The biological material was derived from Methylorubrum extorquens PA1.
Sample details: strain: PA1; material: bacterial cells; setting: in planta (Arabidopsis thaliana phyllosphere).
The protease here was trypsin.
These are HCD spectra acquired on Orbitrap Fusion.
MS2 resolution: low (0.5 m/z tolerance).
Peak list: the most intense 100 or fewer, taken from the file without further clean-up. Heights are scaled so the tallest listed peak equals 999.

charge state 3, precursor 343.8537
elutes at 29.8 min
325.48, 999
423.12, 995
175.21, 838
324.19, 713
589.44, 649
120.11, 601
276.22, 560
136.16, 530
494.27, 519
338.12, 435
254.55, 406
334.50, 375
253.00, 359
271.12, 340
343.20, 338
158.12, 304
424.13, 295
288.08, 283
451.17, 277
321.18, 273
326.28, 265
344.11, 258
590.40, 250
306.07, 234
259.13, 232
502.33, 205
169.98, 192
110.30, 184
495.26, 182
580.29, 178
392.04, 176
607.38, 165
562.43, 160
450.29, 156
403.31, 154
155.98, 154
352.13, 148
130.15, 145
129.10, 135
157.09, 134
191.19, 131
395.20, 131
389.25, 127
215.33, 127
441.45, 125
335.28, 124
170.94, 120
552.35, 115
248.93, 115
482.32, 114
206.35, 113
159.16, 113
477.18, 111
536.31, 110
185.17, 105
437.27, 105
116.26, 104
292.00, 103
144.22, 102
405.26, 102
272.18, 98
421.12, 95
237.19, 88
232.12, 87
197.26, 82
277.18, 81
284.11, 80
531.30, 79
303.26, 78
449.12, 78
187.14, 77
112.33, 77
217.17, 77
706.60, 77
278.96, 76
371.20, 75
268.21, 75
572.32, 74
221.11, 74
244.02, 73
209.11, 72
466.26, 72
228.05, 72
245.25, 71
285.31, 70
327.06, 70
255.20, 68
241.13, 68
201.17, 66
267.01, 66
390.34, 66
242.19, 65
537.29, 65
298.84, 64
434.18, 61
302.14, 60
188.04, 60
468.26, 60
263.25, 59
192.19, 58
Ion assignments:
175.21 → y1+ +R
276.22 → y2+ +T
494.27 → y4+ +AF
706.60 → y6+ +VI
187.14 → b2+ +AD
324.19 → b3+ +H
536.31 → b5+ +VI
259.13 → y2-NH3+
423.12 → b4+ or y3+
607.38 → y5+ or b6+
338.12 → precursor-H2O+++
120.11 → immonium F
495.26 → y4+ isotope
Peptide call: ADHVIAFTR 0.99
Mods: none; Molecular formula: C46H72N14O13; Monoisotopic mass: 1028.5403 Da; Error: -1.0 ppm; Matched intensity: 29%; Taxon: Methylorubrum extorquens